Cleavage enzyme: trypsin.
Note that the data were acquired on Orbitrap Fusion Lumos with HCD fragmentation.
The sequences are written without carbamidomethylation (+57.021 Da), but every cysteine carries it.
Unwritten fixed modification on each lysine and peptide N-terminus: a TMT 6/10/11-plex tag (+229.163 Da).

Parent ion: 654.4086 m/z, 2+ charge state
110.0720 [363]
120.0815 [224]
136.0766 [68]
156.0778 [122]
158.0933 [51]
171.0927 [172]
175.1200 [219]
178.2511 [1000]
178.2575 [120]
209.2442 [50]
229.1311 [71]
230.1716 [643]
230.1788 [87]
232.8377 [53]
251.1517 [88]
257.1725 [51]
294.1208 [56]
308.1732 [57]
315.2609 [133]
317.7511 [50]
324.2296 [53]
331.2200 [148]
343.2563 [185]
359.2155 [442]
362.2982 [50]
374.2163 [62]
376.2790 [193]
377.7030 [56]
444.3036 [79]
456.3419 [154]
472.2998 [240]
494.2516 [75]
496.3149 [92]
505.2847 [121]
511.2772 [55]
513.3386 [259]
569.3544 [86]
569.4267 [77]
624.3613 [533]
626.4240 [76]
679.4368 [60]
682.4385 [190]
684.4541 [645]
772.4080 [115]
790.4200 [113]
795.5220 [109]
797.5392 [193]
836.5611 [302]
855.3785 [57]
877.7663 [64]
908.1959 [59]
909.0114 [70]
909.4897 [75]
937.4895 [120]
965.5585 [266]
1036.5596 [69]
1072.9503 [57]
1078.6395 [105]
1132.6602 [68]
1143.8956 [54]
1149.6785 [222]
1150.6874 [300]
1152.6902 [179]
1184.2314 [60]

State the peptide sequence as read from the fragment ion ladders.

The 2+ precursor at m/z 654.4086 corresponds to a neutral mass of 1306.803 Da.

In the y series, reading runs from the C-terminus and begins at water plus a proton (19.018):
y1 175.1200: +156.1022 = R
y(n) 374.2163: +199.0963 = a mass that would fit A + Q
y(n) 511.2772: +137.0609 = H
y(n) 624.3613: +113.0841 = L/I
y(n) 965.5585: +341.1972 = a gap (residues unknown)
Last y ion to MH+: 342.25 = L/I with the terminal +229.16

b series from the N-terminal end, starting value H+ (1.007):
b1 343.2563: +342.2490 = L/I with the terminal +229.16
b2 456.3419: +113.0856 = L/I
b3 569.4267: +113.0848 = L/I
b4 684.4541: +115.0274 = D
b5 797.5392: +113.0851 = L/I

Putting the steps together: LLLDLH[199.0963 Da]R. This is not a full sequence. L = Leu or Ile.

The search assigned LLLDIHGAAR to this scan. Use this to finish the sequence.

- GAA: calculated 199.096, observed 199.0963
Its calculated mass is 1306.792 Da, and the precursor gives 1306.803.

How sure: 0.99
Marked peaks:
175.1200  y1
374.2163  y4
511.2772  y5
624.3613  y6
965.5585  y9
343.2563  b1
456.3419  b2
569.4267  b3
684.4541  b4
797.5392  b5
496.3149  b7²⁺
158.0933  y1-NH3
229.1311  y2-NH3
494.2516  y5-NH3
315.2609  a1
308.1732  int. IHG
110.0720  imm. H
230.1716  cleaved tag
Another precursor seems to contribute: ELPLLHK/2 at m/z 654.43, with y1 376.2790, b2 472.2998, y2 513.3386, b3 569.3544, y3 626.4240, b4 682.4385, b5 795.5220, y5 836.5611